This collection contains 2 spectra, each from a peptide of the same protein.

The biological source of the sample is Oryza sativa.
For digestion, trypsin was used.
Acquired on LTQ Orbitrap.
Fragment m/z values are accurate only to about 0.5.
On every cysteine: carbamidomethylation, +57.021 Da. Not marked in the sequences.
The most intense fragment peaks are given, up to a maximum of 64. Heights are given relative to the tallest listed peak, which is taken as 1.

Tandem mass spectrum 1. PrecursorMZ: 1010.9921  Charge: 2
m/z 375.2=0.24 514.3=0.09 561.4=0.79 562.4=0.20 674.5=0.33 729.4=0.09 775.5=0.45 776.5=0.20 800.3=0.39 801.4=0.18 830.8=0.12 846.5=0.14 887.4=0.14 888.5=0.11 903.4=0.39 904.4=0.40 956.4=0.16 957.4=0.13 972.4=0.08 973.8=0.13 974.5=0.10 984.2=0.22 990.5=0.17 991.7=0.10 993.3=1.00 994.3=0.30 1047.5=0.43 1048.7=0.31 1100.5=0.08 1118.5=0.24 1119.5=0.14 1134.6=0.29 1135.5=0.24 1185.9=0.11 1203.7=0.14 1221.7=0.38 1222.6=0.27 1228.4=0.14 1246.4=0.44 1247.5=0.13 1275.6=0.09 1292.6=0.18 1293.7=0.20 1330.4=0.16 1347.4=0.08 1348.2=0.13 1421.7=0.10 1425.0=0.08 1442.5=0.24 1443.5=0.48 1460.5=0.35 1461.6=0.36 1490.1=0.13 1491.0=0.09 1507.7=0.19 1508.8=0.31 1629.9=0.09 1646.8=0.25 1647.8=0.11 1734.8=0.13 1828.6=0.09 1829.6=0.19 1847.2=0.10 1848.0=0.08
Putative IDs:
  DVEAVSQASSGSGATLGESLR (0.99)
Explained peaks: 375.2 y3; 514.3 b5; 561.4 y5; 562.4 y5 13C; 674.5 y6; 729.4 b7; 775.5 y7; 776.5 y7 13C; 800.3 b8; 801.4 b8 13C; 846.5 y8; 887.4 b9; 903.4 y9; 904.4 y19++; 956.4 b10-H2O; 972.4 y10-H2O; 990.5 y10; 1047.5 y11; 1048.7 y11 13C; 1100.5 b12-H2O; 1118.5 b12; 1119.5 b12 13C; 1134.6 y12; 1135.5 y12 13C; 1203.7 y13-H2O; 1221.7 y13; 1222.6 y13 13C; 1246.4 b14; 1247.5 b14 13C; 1275.6 y14-NH3; 1292.6 y14; 1330.4 b15-NH3; 1347.4 b15; 1460.5 b16; 1461.6 b16 13C; 1507.7 y16; 1646.8 b18; 1647.8 b18 13C

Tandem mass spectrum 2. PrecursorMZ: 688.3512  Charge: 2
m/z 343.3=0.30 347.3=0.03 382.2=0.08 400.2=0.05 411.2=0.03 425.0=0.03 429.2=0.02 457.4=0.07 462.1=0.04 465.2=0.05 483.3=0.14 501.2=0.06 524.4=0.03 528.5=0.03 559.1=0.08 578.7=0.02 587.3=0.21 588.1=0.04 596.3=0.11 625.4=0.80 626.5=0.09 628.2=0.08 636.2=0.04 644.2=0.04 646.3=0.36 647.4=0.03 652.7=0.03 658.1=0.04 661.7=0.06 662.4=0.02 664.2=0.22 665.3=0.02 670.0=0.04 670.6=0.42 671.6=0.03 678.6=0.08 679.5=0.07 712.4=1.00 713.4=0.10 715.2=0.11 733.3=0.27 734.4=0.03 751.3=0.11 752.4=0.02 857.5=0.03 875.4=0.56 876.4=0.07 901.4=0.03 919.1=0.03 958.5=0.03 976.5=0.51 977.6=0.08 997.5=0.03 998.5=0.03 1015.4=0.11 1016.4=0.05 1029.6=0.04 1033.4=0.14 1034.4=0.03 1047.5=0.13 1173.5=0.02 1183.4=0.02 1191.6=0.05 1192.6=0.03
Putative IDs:
  ALGSATYSPANPAR (0.99)
Explained peaks: 343.3 y3; 382.2 b5-H2O; 400.2 b5; 457.4 y4; 483.3 b6-H2O; 501.2 b6; 524.4 y10++; 587.3 y12-H2O++; 596.3 y12++; 625.4 y6; 626.5 y6 13C; 646.3 b7-H2O; 647.4 b7-H2O 13C; 664.2 b7; 665.3 b7 13C; 712.4 y7; 713.4 y7 13C; 733.3 b8-H2O; 734.4 b8-H2O 13C; 751.3 b8; 752.4 b8 13C; 857.5 y8-H2O; 875.4 y8; 876.4 y8 13C; 901.4 b10-H2O; 958.5 y9-H2O; 976.5 y9; 977.6 y9 13C; 1015.4 b11-H2O; 1029.6 y10-H2O; 1033.4 b11; 1034.4 b11 13C; 1047.5 y10; 1183.4 b13-H2O; 1191.6 y12; 1192.6 y12 13C

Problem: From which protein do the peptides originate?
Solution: HECT-type E3 ubiquitin transferase (OsJ_35924, B9GCX0).